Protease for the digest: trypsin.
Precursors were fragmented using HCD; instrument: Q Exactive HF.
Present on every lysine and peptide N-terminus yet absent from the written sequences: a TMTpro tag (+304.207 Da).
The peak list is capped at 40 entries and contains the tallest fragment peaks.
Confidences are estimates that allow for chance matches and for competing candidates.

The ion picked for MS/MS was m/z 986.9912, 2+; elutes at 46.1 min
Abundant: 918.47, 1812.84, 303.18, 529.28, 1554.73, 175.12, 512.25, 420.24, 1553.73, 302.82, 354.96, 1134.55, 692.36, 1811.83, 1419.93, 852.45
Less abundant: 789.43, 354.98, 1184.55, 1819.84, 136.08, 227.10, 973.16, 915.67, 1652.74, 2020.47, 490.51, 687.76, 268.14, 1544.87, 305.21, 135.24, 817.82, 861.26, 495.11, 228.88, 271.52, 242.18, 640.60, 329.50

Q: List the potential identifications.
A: DSGQFTDEFLPEQR
Probability: 0.99

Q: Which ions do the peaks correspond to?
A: y7 at 918.47, y2 at 303.18, y4 at 529.28, y13 M+1 at 1554.73, y1 at 175.12, y4-NH3 at 512.25, b1 at 420.24, y13 at 1553.73, y9 at 1134.55, b4 at 692.36, y6 at 789.43, b8 at 1184.55, internal-PE at 227.10, tag ion at 305.21

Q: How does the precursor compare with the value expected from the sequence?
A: From the calculated m/z, 986.9822, an error of +9.1 ppm follows.

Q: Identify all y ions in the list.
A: y1, y2, y4, y6, y7, y9 and y13.

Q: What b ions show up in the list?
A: b1, b4 and b8.

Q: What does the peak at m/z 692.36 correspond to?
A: Ion: b4. m/z: 692.36. Corresponds to the first 4 residues (DSGQ), charge 1+.